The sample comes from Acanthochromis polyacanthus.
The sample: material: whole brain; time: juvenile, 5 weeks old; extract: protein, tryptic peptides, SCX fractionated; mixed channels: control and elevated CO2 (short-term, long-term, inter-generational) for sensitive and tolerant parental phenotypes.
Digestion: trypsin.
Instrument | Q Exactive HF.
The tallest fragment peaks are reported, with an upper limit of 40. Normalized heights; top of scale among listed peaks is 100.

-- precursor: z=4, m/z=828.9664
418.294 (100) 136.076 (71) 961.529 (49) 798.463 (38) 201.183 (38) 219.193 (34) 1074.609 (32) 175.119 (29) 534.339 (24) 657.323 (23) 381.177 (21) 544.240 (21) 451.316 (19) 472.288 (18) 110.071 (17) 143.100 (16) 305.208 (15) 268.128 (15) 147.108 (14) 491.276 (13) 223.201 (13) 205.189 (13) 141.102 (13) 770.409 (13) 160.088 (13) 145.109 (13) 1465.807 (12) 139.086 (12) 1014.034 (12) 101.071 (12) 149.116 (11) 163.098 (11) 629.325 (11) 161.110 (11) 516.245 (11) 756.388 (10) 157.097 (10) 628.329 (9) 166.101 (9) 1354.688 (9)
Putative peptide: (itraq8)-LPPGEYLIVPSTFEPSK(itraq8)EADFVLR (good, 90%)
Mods: an iTRAQ 8-plex tag on the N-terminus and an iTRAQ 8-plex tag on K17
Formula: C141[13C]14H242N34[15N]2O43
Monoisotopic mass: 3311.8267 Da
Precursor mass error: +3.0 ppm
Share of listed intensity explained: 52%
Precursor neutral mass: 3311.836 Da
Order not fixed by the main ion series: P2-E5, I8-V9, P10-E14, P15-D20, F21-L23
Peak labels: 136.076 = imm. Y | 175.119 = y1 | 381.177 = internal PPGE | 418.294 = b1 | 534.339 = y4 | 544.240 = internal PPGEY | 657.323 = internal PPGEYL | 798.463 = b5 | 961.529 = b6 | 1014.034 = y15++ | 1074.609 = b7 | 1465.807 = y10